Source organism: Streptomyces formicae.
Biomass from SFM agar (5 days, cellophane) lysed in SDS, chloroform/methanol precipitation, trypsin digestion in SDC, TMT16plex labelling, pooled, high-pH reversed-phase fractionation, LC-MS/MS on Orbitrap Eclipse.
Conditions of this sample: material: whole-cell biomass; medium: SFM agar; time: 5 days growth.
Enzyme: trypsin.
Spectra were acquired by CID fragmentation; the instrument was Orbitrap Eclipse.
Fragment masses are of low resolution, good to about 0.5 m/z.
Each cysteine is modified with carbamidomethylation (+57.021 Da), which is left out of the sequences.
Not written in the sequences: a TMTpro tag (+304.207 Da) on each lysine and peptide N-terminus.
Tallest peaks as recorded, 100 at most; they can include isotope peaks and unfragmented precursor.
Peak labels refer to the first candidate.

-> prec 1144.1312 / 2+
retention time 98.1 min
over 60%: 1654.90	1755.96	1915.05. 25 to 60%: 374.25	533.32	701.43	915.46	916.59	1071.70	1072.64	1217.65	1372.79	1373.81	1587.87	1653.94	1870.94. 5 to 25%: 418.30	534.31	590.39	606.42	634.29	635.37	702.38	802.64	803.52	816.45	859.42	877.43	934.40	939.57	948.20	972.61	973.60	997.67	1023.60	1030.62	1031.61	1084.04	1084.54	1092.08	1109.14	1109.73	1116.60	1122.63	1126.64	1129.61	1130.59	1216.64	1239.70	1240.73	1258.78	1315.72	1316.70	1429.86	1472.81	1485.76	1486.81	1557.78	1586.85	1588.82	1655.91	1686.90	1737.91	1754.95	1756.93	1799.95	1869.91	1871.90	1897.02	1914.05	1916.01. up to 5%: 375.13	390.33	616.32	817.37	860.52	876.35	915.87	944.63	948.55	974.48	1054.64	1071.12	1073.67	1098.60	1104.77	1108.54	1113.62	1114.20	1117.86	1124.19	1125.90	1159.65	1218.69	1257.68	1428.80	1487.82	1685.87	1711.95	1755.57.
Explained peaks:
374.25  y4
701.43  y7
816.45  y8
915.46  y9
1030.62  y10
1129.61  y11
1216.64  y12
1315.72  y13
1428.80  y14
1485.76  y15
1653.94  y17
1754.95  y18
1869.91  y19
418.30  b1
533.32  b2
634.29  b3
802.64  b5
859.42  b6
972.61  b7
1071.70  b8
1257.68  b10
1372.79  b11
1586.85  b13
1685.87  b14
1914.05  b16
1737.91  y18-NH3
616.32  b3-H2O
1054.64  b8-NH3
1239.70  b10-H2O
1897.02  b16-NH3
390.33  a1
606.42  a3
944.63  a7
375.13  y4 isotope
534.31  b2 isotope
635.37  b3 isotope
803.52  b5 isotope
817.37  y8 isotope
860.52  b6 isotope
973.60  b7 isotope
1130.59  y11 isotope
1240.73  b10-H2O isotope
Rank 1: LDTPAGLVSVDVDVLDGAAR 0.99
Modified residues: only the fixed ones
Elemental formula: C93[13C]7H168N24[15N]2O34
Monoisotopic mass: 2286.2392 Da
Precursor error: +3.8 ppm
Share of listed intensity explained: 40%
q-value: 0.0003
Source protein: 4-hydroxyproline epimerase (KY5_6953c, A0A291QJT1)
Protein positions: 119-138
Observed mass: 2286.248 Da
Stretches of unproven order: P4-A5, L15-D16, G17-R20